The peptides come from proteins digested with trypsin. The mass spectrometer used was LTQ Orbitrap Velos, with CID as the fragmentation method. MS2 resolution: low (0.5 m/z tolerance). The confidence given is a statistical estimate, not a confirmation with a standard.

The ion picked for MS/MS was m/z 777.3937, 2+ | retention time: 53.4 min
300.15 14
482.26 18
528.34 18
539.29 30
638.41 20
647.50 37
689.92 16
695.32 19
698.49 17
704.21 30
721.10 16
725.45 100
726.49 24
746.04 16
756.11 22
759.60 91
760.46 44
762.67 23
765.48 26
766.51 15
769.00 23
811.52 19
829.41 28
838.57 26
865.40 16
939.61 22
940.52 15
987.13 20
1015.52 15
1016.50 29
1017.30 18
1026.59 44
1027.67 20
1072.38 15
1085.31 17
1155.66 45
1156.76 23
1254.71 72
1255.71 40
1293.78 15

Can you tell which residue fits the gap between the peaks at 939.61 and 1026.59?
The spacing comes out at 86.98. That corresponds to serine (S), residue mass 87.03.

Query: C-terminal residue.
Lysine, K.

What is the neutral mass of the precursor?
Mass (neutral) 1552.773 Da, computed as (m/z − 1.00728) × 2.

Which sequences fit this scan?
IWVESTLGEGSTFK, confident

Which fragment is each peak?
482.26	y4+
539.29	y5+
725.45	y7+
838.57	y8+
939.61	y9+
1026.59	y10+
1155.66	y11+
1254.71	y12+
721.10	y13++
300.15	b2+
528.34	b4+
829.41	b7+
1015.52	b9+
698.49	b6-H2O+
811.52	b7-H2O+
726.49	y7+ isotope
940.52	y9+ isotope
1027.67	y10+ isotope
1156.76	y11+ isotope
1255.71	y12+ isotope

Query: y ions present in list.
y4, y5, y7, y8, y9, y10, y11, y12 and y13.

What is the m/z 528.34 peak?
What appears at m/z 528.34 is b4+, namely the first 4 residues (IWVE), charge 1+.

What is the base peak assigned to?
m/z 725.45 is y7+: the last 7 residues (GEGSTFK), charge 1+.